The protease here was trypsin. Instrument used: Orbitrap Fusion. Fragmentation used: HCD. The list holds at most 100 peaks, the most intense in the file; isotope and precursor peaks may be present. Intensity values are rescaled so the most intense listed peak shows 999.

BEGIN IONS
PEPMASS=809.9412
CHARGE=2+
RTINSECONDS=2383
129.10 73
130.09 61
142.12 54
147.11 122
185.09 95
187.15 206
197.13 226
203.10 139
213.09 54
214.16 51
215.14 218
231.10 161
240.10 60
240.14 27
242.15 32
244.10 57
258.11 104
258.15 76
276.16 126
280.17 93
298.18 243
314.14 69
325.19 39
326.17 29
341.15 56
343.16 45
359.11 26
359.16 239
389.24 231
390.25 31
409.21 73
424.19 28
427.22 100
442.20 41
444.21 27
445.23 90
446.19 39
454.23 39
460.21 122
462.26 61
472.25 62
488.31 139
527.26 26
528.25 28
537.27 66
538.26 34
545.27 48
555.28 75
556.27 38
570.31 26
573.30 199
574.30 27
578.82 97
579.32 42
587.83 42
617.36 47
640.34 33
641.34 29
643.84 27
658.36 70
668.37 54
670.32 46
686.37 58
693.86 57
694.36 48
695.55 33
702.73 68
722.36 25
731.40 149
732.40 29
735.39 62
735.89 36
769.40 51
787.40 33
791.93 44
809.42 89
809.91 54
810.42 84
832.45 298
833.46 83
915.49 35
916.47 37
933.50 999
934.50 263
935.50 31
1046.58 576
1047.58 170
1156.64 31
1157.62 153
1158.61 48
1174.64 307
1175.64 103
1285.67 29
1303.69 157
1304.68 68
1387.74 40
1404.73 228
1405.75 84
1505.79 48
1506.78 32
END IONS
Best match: ITTEQITTNEVLEK 99%
Mods: none | Theoretical neutral mass: 1617.8461 Da | Bond coverage: 13 of 13 | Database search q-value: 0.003 | Cleavage: one end was not made by the enzyme | Order not shown by the fragments: none
Assigned peaks: 129.10: y1-H2O, 130.09: y1-NH3, 147.11: y1, 185.09: TT-H2O internal, 187.15: a2, 197.13: b2-H2O, 203.10: TT internal, 213.09: TE-H2O internal, 214.16: QI-CO internal, 215.14: b2, 231.10: TE internal, 240.10: EQ-H2O internal, 242.15: QI internal, 244.10: NE internal, 258.11: EQ internal, 258.15: y2-H2O, 276.16: y2, 298.18: b3-H2O, 341.15: TEQ-H2O internal, 343.16: NEV internal, 359.16: TEQ internal, 389.24: y3, 390.25: y3 M+1, 427.22: b4-H2O, 445.23: b4, 446.19: TTNE internal, 460.21: TTEQ internal, 472.25: TEQI internal, 488.31: y4, 555.28: b5-H2O, 556.27: b5-NH3, 573.30: b5, 574.30: b5 M+1, 578.82: y10-H2O++, 579.32: y10-H2O++ M+1, 587.83: y10++, 617.36: y5, 643.84: y11-NH3++, 668.37: b6-H2O, 686.37: b6, 693.86: y12-H2O++, 694.36: y12-H2O++ M+1, 731.40: y6, 732.40: y6 M+1, 832.45: y7, 833.46: y7 M+1, 915.49: y8-H2O, 916.47: y8-NH3, 933.50: y8, 934.50: y8 M+1, 935.50: y8 M+2, 1046.58: y9, 1047.58: y9 M+1, 1156.64: y10-H2O, 1157.62: y10-NH3, 1158.61: y10-NH3 M+1, 1174.64: y10, 1175.64: y10 M+1, 1285.67: y11-H2O, 1303.69: y11, 1304.68: y11 M+1, 1404.73: y12, 1505.79: y13, 1506.78: y13 M+1